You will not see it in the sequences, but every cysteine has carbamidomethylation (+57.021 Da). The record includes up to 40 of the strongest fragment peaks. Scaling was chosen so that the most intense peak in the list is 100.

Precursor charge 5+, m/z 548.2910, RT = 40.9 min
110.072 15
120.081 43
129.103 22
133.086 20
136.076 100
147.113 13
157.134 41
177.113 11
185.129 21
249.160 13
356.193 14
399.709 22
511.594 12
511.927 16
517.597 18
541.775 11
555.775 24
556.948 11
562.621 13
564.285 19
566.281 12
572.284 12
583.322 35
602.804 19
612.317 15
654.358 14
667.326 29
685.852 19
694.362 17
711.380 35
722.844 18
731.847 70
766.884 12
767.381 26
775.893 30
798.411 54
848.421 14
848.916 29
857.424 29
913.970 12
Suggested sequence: QAKEERTFHIFYYLLSGAGEHLK
ID confidence: 0.90
Not ruled out: n/a
PTMs: none | Elemental formula: C127H189N33O35 | Intensity explained: 66% | Bond coverage: 10 of 22 | Taxon: Homo sapiens
Annotation:
| m/z | ion |
|---|---|
| 110.072 | immonium H |
| 120.081 | immonium F |
| 129.103 | y1-H2O+ |
| 136.076 | immonium Y |
| 147.113 | y1+ |
| 356.193 | y7++ |
| 399.709 | y8++ |
| 517.597 | b12+++ |
| 555.775 | b9-NH3++ |
| 564.285 | b9++ |
| 583.322 | y5+ |
| 612.317 | b10-NH3++ |
| 654.358 | y6+ |
| 685.852 | b11-NH3++ |
| 694.362 | b11++ |
| 711.380 | y7+ |
| 766.884 | b12-H2O++ |
| 767.381 | b12-NH3++ |
| 775.893 | b12++ |
| 798.411 | y8+ |
| 848.421 | b13-H2O++ |
| 848.916 | b13-NH3++ |
| 857.424 | b13++ |
| 913.970 | b14++ |

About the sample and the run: Source organism: Homo sapiens. Experimental condition: strain: HUVEC; material: endothelial cell lysate immunoprecipitate; treatment: VEGF; time: 60 min; extract: control IP (mouse IgG); method: nanoLC-MS/MS Q Exactive, label-free DDA. Digested with trypsin. The spectra were recorded with HCD fragmentation.